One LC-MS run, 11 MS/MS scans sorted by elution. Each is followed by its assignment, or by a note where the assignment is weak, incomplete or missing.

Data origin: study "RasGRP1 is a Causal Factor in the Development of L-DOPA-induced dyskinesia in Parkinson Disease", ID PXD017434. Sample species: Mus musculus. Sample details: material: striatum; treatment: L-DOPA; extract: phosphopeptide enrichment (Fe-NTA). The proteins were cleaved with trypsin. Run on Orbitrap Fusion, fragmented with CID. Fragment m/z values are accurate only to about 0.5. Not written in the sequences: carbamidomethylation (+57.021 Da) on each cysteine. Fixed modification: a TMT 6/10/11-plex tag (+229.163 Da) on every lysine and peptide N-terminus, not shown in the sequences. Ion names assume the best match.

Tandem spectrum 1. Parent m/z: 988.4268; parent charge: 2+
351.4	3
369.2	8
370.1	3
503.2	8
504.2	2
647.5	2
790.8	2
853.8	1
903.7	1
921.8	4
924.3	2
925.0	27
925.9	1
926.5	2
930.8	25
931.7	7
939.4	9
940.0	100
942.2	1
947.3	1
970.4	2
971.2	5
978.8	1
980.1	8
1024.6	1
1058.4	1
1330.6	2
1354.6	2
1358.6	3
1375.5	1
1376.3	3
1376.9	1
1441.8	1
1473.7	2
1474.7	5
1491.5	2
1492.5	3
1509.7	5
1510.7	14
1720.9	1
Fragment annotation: {"369.2": "y3+", "971.2": "y9+", "503.2": "b3+", "1375.5": "y15-H3PO4+", "1509.7": "b15-H3PO4+", "939.4": "p-H3PO4++", "504.2": "b3+ iso1"}
Likeliest peptide: ASDSGPSSSSSSSSS(ph)PPR 50%; else ASDSGPSSSSSSSS(ph)SPPR 5%; else ASDSGPSSSSSSS(ph)SSPPR 5%; else ASDSGPSSSSSS(ph)SSSPPR 5%; else none of these 35%
Too few site-determining ions to place the modification firmly.

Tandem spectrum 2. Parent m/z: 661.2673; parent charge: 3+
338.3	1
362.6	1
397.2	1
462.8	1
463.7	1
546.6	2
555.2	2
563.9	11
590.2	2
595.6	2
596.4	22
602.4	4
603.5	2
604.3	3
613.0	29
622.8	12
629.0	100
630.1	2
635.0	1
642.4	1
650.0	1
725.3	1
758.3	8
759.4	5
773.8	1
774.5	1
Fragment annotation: {"604.3": "y4+", "758.3": "y6+", "613.0": "b8++", "563.9": "b8-H3PO4++", "629.0": "p-H3PO4+++", "759.4": "y6+ iso1"}
Likeliest peptide: YHGHS(ph)MSDPGVS(ph)YR 90%; else YHGHSMS(ph)DPGVS(ph)YR 5%
Too few site-determining ions to place the modification firmly.

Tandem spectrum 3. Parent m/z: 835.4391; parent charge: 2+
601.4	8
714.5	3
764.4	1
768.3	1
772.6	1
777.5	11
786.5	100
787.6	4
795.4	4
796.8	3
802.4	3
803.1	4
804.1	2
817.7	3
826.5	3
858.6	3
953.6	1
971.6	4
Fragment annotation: {"601.4": "y3+", "971.6": "b7-H3PO4+", "786.5": "p-H3PO4++", "826.5": "p-H2O++"}
Likeliest peptide: TT(ph)HYGSLPQK 30%; else T(ph)THYGSLPQK 30%; else TTHYGS(ph)LPQK 25%; else none of these 15%
Too few site-determining ions to place the modification firmly.

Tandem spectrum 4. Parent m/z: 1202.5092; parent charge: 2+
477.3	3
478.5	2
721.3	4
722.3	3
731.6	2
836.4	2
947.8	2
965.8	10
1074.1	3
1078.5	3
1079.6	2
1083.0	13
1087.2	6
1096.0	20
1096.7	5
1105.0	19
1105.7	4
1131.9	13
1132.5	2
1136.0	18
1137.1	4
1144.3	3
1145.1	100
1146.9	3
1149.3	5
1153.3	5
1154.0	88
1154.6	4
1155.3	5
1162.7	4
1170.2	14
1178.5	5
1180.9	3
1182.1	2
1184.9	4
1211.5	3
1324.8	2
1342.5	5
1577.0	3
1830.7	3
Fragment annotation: {"477.3": "y2+", "721.3": "y4+", "836.4": "y5+", "1078.5": "y7+", "1145.1": "b8+", "1342.5": "y9-H2O+", "731.6": "b5-H3PO4+", "965.8": "y6+ or b15-H3PO4++", "1154.0": "p-H3PO4++", "1079.6": "y7+ iso1"}
Likeliest peptide: ESSES(ph)TNTT(ph)IEDEDTK 15%; else ESSES(ph)TNT(ph)TIEDEDTK 10%; else ESS(ph)ESTNTT(ph)IEDEDTK 10%; else ES(ph)SESTNTT(ph)IEDEDTK 10%; else none of these 55%
Too few site-determining ions to place the modification firmly.

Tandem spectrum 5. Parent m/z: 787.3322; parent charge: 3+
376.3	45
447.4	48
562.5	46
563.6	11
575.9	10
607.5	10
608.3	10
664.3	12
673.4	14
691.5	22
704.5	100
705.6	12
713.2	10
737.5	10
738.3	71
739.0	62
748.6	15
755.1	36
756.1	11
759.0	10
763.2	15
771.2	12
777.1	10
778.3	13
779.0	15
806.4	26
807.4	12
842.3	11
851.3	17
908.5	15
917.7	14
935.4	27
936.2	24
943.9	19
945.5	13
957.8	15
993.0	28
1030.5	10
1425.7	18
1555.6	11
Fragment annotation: {"376.3": "y1+", "447.4": "y2+", "562.5": "y3+", "691.5": "y4+", "806.4": "y5+", "935.4": "y6+", "1425.7": "b10+", "713.2": "b10++", "778.3": "b11++", "957.8": "b14++", "673.4": "y4-H2O+", "1030.5": "y7-H2O+", "664.3": "b10-H3PO4++", "704.5": "b10-H2O++", "851.3": "b13-H3PO4++", "908.5": "b14-H3PO4++", "943.9": "b15-H3PO4++", "917.7": "y6-H2O+ or y14++", "755.1": "p-H3PO4+++", "563.6": "y3+ iso1", "807.4": "y5+ iso1"}
Likeliest peptide: ES(ph)SDS(ph)TNTTIEDEDAK 20%; else ES(ph)S(ph)DSTNTTIEDEDAK 15%; else ES(ph)SDST(ph)NTTIEDEDAK 10%; else ESS(ph)DS(ph)TNTTIEDEDAK 10%; else none of these 45%
Too few site-determining ions to place the modification firmly.

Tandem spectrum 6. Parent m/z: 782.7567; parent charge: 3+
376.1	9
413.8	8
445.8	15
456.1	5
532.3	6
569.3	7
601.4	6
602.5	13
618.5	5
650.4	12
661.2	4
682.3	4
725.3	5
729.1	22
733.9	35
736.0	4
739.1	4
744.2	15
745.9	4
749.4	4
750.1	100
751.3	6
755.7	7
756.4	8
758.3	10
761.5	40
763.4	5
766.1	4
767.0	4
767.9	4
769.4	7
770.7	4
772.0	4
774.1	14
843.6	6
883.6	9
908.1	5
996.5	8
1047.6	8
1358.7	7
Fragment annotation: {"376.1": "y1+", "532.3": "y3+", "1047.6": "y8+", "1358.7": "y11+", "763.4": "y12++", "650.4": "b7++", "843.6": "b11++", "908.1": "b12++", "756.4": "y5-H2O+", "445.8": "b4-H3PO4++", "601.4": "b7-H3PO4++", "729.1": "b9-NH3++", "750.1": "p-H3PO4+++"}
Likeliest peptide: M(ox)SKS(ph)PVDSSVLEGVK 98%

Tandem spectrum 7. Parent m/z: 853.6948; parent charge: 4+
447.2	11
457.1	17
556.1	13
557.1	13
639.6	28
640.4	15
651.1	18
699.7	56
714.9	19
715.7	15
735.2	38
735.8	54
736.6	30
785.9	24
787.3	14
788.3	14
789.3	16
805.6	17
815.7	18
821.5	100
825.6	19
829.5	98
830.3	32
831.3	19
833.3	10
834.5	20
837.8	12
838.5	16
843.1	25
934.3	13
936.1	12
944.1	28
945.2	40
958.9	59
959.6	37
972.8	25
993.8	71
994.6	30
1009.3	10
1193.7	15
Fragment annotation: {"958.9": "y13++", "639.6": "y13+++", "843.1": "y19+++", "829.5": "p-H3PO4++++"}
Likeliest peptide: ENDMS(ph)PSNNVVPIHVPPTTENKPK 40%; else ENDMSPS(ph)NNVVPIHVPPTTENKPK 15%; else PPPEGNIVAQVT(ph)KCIWFAICNRFR 10%; else none of these 35%

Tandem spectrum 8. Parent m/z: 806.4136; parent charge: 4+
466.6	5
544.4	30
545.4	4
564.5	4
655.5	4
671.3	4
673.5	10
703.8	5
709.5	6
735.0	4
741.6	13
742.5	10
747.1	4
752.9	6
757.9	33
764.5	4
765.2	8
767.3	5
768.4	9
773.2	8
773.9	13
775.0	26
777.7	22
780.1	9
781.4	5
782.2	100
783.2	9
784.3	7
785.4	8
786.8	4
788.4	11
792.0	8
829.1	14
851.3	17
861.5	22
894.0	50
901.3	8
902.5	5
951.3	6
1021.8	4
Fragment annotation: {"544.4": "y3+", "673.5": "y4+", "788.4": "y5+", "764.5": "y10++", "829.1": "y11++", "785.4": "b4-NH3+", "735.0": "b10-H3PO4++", "775.0": "b10-H2O++ or b15+++", "894.0": "y12++ or b18+++", "782.2": "p-H3PO4++++", "545.4": "y3+ iso1"}
Likeliest peptide: KGSAEGS(ph)S(ph)DEEGKLVIDEPAK 45%; else KGS(ph)AEGSS(ph)DEEGKLVIDEPAK 30%; else KGS(ph)AEGS(ph)SDEEGKLVIDEPAK 20%
Too few site-determining ions to place the modification firmly.

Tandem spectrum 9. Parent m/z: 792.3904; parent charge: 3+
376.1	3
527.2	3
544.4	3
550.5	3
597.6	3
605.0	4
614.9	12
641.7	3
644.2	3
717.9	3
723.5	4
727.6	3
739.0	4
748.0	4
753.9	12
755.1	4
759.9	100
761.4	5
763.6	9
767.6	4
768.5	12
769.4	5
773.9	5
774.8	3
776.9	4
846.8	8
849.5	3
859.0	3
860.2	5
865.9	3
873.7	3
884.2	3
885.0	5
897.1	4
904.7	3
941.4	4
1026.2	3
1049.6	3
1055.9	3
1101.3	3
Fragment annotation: {"723.5": "y6+", "614.9": "y11++", "846.8": "y15++", "763.6": "b5-NH3+", "849.5": "b6-H2O+", "1049.6": "b8-H3PO4+", "759.9": "p-H3PO4+++"}
Likeliest peptide: DLPQPSLS(ph)PASLHSQGFER 60%; else DLPQPS(ph)LSPASLHSQGFER 10%; else none of these 30%
Too few site-determining ions to place the modification firmly.

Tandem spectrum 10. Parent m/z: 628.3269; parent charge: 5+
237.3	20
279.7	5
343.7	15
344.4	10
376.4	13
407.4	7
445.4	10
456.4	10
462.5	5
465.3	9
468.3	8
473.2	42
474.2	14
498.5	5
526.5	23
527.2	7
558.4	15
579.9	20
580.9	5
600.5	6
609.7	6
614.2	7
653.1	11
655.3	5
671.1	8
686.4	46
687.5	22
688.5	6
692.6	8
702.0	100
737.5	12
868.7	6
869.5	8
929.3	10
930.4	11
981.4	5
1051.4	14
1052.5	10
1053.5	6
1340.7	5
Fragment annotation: {"376.4": "y1+", "473.2": "y2+", "237.3": "y2++", "498.5": "y6++", "653.1": "y9++", "445.4": "b3+", "558.4": "b4+", "279.7": "b4++", "686.4": "b5+", "1340.7": "b11+", "671.1": "b11++", "456.4": "y2-NH3+", "474.2": "y2+ iso1", "687.5": "b5+ iso1"}
Likeliest peptide: GTGLQPGEEELPDIAPPLVT(ph)PDEPK 90%

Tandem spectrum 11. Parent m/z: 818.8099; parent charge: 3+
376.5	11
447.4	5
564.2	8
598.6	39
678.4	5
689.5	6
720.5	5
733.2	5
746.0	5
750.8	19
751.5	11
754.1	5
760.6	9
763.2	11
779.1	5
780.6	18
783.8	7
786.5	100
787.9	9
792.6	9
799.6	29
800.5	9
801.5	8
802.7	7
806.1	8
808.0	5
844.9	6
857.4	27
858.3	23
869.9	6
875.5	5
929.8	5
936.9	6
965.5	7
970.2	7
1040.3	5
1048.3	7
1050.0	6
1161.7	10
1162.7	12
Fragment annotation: {"376.5": "y1+", "689.5": "y4+", "965.5": "y6+", "1161.7": "y8+", "799.6": "y11++", "857.4": "b6+", "750.8": "y11-H3PO4++", "808.0": "y12-H3PO4++", "598.6": "b9-H3PO4++", "786.5": "p-H3PO4+++"}
Likeliest peptide: QILSADLRS(ph)PVYLTVLK 98%